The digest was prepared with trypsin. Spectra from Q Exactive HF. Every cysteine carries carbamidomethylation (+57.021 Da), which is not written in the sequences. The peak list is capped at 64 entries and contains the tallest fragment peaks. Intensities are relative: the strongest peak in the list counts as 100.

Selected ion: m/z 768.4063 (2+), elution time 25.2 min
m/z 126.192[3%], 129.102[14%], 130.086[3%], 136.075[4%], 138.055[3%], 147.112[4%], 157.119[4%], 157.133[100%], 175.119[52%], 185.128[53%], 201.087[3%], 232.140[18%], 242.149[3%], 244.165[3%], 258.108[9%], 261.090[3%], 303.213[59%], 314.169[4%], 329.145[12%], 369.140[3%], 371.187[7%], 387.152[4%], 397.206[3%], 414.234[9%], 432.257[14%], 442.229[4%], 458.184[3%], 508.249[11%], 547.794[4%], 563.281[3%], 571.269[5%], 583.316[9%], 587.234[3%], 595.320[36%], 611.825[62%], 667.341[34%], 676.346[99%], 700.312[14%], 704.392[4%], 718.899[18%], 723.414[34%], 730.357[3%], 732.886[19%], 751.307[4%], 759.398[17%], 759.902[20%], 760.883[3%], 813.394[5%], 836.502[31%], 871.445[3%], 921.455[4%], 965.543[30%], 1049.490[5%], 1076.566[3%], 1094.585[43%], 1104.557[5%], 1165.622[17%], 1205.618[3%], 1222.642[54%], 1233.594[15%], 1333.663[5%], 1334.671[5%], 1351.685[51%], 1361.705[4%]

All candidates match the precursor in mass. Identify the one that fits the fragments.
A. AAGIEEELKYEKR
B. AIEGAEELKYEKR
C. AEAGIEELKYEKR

The answer is B.

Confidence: 0.99
Interpreted peaks: {"immonium Y": 136.075, "a2": 157.133, "y1": 175.119, "b2": 185.128, "int. AE": 201.087, "int. EGA": 258.108, "y2": 303.213, "b3": 314.169, "b4": 371.187, "int. EGAE": 387.152, "a5": 414.234, "y3": 432.257, "b5": 442.229, "y8++": 547.794, "b6": 571.269, "y9++": 583.316, "y4": 595.320, "y10++": 611.825, "y11-H2O++": 667.341, "y11++": 676.346, "b7": 700.312, "y5": 723.414, "y12++": 732.886, "precursor-H2O++": 759.398, "precursor-NH3++": 759.902, "b8": 813.394, "y6": 836.502, "y7": 965.543, "y8-H2O": 1076.566, "y8": 1094.585, "b10": 1104.557, "y9": 1165.622, "y10-NH3": 1205.618, "y10": 1222.642, "b11": 1233.594, "y11-H2O": 1333.663, "y11-NH3": 1334.671, "y11": 1351.685, "b12": 1361.705}